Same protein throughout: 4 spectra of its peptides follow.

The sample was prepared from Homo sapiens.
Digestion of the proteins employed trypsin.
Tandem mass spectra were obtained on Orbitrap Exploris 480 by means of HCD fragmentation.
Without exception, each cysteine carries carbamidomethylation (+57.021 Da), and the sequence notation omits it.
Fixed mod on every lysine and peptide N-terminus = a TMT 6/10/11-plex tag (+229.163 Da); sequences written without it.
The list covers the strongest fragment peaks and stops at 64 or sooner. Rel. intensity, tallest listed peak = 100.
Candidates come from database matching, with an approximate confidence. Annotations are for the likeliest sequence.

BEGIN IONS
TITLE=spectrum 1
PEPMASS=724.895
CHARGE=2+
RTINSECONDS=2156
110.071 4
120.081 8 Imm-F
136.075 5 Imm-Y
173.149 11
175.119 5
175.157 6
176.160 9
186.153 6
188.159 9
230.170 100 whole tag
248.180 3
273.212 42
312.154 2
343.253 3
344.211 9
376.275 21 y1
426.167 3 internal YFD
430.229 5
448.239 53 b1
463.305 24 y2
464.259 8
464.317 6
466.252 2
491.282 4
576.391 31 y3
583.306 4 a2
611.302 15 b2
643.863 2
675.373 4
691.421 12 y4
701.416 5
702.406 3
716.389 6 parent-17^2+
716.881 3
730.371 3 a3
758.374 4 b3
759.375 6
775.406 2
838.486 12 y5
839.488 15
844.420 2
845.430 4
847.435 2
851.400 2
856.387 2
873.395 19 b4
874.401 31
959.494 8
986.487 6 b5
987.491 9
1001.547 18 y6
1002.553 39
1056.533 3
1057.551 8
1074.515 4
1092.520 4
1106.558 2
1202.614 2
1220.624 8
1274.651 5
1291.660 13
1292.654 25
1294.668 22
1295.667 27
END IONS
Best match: W[Dioxidation]YFDLSK
Probability: 90%

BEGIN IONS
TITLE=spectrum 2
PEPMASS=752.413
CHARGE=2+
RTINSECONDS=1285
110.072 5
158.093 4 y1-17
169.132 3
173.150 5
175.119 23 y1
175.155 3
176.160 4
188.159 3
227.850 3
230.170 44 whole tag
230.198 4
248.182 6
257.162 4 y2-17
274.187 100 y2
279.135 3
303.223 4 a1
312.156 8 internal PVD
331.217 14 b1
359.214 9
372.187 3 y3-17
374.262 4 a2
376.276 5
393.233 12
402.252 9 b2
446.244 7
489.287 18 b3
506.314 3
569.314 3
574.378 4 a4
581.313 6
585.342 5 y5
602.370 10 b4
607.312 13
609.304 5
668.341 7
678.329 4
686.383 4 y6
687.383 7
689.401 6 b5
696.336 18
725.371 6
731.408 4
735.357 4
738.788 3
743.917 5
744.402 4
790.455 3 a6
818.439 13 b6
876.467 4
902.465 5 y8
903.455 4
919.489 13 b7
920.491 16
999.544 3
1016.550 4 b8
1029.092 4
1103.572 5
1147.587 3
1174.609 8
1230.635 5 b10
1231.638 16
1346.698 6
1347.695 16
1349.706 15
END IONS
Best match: TASISETPVDVR
Probability: 99%

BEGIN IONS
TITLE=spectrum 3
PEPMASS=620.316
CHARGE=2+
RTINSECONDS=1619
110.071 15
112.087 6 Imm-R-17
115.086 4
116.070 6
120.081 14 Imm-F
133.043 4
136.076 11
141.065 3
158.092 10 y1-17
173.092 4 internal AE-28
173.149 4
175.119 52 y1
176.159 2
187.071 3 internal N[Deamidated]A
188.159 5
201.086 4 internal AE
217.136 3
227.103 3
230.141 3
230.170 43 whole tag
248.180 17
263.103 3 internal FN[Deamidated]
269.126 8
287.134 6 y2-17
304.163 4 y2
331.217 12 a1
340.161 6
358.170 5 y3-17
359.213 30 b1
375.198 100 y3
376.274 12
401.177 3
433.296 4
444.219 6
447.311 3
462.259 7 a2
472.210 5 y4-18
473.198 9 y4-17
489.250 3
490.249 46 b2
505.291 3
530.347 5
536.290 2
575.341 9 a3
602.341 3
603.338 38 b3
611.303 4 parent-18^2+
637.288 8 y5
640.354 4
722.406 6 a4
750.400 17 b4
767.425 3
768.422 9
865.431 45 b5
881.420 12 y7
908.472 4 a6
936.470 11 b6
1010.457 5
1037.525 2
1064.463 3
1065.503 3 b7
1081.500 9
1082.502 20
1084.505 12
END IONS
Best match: EMIFN[Deamidated]AER
Probability: 99%

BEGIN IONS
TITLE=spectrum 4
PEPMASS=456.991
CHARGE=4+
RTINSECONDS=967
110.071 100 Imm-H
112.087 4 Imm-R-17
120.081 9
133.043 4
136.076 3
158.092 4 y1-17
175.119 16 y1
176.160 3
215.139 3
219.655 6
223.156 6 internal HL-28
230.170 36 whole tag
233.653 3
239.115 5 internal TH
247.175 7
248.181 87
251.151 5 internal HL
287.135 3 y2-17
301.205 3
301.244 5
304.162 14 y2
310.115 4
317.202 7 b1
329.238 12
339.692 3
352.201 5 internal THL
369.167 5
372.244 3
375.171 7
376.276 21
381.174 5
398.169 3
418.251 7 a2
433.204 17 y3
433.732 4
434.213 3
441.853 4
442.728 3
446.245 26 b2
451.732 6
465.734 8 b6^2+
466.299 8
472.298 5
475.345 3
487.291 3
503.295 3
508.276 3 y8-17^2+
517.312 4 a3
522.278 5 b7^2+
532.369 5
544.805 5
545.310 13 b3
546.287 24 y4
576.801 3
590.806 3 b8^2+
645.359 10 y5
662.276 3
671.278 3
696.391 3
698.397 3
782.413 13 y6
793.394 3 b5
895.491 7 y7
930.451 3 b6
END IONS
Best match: SQ[Deamidated]VM[Oxidation]THLHVIEER
Probability: 98%

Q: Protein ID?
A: Amyloid beta precursor like protein 2 (APLP2, Q06481).

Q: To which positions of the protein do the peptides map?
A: WYFDLSK (326-332), SQVMTHLHVIEER (527-539), TASISETPVDVR (576-587), EMIFNAER (663-670).

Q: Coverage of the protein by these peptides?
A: 40 of 763 residues; coverage 5%.